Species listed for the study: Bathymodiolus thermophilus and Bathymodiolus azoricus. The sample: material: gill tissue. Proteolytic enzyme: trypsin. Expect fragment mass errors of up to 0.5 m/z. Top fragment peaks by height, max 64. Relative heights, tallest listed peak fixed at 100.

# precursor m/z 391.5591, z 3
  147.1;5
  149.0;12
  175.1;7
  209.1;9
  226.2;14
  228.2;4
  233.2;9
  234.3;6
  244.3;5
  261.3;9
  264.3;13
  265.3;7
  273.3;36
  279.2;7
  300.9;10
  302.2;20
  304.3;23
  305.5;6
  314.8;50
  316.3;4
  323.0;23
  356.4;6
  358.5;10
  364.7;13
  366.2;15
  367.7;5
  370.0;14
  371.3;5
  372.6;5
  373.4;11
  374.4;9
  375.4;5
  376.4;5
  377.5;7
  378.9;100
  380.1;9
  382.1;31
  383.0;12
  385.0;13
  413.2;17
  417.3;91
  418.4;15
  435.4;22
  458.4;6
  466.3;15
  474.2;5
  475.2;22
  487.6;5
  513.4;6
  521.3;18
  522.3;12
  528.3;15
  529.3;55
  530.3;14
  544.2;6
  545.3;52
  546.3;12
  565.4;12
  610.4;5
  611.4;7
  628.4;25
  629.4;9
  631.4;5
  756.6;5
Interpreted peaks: 378.9 = b7^2, 417.3 = y3, 529.3 = b5 or y9^2, 545.3 = y4, 314.8 = b6^2, 273.3 = y4^2, 628.4 = b6, 323.0 = y5^2, 304.3 = y2, 435.4 = b8^2, 418.4 = y3+i, 528.3 = y4-NH3, 226.2 = b2-H2O, 370.0 = b7-H2O^2, 546.3 = y4+i, 358.5 = y6^2, 209.1 = y3^2, 629.4 = b6+i, 611.4 = b6-NH3, 175.1 = y1, 458.4 = b4, 756.6 = b7, 610.4 = b6-H2O, 244.3 = b2
Interpretation: DKTIAVQIER, 99%
Mods: none
Monoisotopic mass: 1171.6561 Da
Intensity explained: 60%
Bonds covered: 7 of 9
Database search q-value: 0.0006
Measured neutral mass: 1171.655 Da
Order taken from the database: D1-K2, T3-I4